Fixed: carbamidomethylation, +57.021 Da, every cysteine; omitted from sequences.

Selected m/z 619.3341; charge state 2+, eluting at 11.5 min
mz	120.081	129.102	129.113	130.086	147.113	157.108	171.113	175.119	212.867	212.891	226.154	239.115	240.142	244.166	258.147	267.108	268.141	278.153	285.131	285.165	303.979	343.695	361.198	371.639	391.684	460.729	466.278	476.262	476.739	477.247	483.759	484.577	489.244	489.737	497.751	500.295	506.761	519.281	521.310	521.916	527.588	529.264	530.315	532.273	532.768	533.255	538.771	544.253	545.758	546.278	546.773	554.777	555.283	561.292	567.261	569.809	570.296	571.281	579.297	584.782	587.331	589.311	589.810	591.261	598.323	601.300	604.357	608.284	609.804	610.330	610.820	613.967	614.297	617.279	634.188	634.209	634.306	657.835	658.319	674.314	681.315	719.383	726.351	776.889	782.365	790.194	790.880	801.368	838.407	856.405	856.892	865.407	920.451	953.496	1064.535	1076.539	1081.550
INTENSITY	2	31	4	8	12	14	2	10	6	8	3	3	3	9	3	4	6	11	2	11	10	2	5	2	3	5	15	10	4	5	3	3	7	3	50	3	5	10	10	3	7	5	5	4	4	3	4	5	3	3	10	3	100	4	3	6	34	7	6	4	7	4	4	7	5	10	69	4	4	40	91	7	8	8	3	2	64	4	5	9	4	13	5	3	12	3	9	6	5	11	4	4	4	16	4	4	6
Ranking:
- RQPHN(deam)GFRPK, probability 99%
Mods: deamidation on N5 | Precursor mass error: +4.9 ppm | Bonds covered: 6 of 9 | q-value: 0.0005 | Source protein: SPATS2-like protein (SPATS2L, Q9NUQ6) | Organism: Homo sapiens | Stretches of unproven order: P3-H4, G6-R8
Assigned peaks: Imm-F (120.081), y1-H2O (129.102), a1 (129.113), y1-NH3 (130.086), y1 (147.113), y2-H2O (226.154), y2 (244.166), b2-NH3 (268.141), b2 (285.165), internal GFR (361.198), y8++ (477.247), b8-NH3++ (489.244), b8++ (497.751), b4 (519.281), y4-NH3 (530.315), y9-NH3++ (532.768), b9++ (546.278), y5-NH3 (587.331), y5 (604.357), parent-H2O++ (610.330), parent-NH3++ (610.820), b5-NH3 (617.279), b5 (634.306), y6 (719.383), y8 (953.496), y9-NH3 (1064.535), y9 (1081.550)

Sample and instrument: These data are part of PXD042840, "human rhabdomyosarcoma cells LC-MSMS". Taxonomy: Homo sapiens. Proteins were digested with trypsin. Fragmentation by HCD; spectra measured on Q Exactive HF.